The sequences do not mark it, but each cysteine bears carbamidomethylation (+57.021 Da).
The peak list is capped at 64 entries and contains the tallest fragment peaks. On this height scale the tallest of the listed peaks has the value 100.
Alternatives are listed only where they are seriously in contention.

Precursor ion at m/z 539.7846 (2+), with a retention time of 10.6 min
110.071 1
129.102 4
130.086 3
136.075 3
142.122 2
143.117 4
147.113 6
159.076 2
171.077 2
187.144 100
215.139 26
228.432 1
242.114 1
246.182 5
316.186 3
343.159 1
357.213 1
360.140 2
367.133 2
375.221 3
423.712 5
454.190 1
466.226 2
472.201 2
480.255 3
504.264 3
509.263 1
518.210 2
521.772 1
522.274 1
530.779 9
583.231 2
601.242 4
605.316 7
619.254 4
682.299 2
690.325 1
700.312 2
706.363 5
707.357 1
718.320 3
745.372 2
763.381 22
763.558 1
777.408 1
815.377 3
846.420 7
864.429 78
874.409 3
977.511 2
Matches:
1. TLTGTTEEVK 99%
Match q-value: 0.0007; Protein match: Collagen type VI alpha 3 chain (Col6a3, A0ABK0LI99); Protein positions: 626-635; Organism: Rattus norvegicus; Order not fixed by the main ion series: none
Peaks accounted for: a2 = 187.144, y8 = 864.429, b2 = 215.139, y7 = 763.381, parent-H2O++ = 530.779, y8-H2O = 846.420, y5 = 605.316, y1 = 147.113, y8-H2O++ = 423.712, y2 = 246.182, y6 = 706.363, y1-H2O = 129.102, y3 = 375.221, y9-H2O++ = 480.255, b8-H2O = 815.377, y1-NH3 = 130.086, b3 = 316.186, y4 = 504.264, y9 = 977.511, internal TG = 159.076, internal TEE = 360.140, y7-H2O = 745.372, y3-H2O = 357.213

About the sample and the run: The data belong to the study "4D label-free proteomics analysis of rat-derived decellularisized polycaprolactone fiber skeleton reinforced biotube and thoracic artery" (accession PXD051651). In terms of species, the sample is from Rattus norvegicus. Experimental condition: material: decellularized polycaprolactone fiber reinforced biotube. Proteins were cut into peptides with trypsin. Peptides were fragmented with HCD and the spectra were recorded on Orbitrap Fusion.